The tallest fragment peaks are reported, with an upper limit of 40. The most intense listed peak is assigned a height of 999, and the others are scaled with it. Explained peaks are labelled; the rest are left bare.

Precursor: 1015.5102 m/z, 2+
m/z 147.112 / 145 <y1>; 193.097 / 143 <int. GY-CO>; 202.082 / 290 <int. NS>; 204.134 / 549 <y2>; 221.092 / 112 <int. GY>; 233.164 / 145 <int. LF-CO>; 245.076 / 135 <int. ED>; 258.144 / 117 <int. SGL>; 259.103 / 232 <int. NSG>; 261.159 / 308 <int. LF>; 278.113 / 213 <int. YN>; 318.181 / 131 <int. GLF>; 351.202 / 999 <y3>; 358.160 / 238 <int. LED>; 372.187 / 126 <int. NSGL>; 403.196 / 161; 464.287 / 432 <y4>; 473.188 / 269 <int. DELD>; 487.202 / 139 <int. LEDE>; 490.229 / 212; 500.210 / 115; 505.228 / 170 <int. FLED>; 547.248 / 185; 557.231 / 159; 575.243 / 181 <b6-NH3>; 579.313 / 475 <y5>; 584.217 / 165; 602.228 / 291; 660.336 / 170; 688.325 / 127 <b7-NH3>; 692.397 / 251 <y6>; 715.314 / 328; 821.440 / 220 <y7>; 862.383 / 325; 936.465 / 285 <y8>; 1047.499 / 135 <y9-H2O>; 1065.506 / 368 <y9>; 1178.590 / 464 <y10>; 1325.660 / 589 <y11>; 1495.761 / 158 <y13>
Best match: LGYNSGLFLEDELDIFGK (prob. 0.98)
Mods: none; Formula: C94H140N20O30; Calculated monoisotopic mass: 2029.0044 Da; Bonds covered: 12 of 17; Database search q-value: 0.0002; Organism: Homo sapiens; Observed mass: 2029.006 Da; Residues whose order the peaks leave open: L1-S5, G6-L7

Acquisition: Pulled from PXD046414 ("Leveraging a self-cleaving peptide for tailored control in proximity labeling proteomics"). Biological source: Homo sapiens. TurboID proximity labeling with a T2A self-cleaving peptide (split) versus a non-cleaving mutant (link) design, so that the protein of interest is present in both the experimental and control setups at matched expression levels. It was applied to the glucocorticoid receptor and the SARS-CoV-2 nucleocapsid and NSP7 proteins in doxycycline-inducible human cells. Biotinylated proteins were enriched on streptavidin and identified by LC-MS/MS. Sample details: material: cells; extract: streptavidin pull-down of biotinylated proteins. Peptides were generated by digestion with trypsin. The data come from Q Exactive HF. Note that fragments of known charge are reported as if singly charged.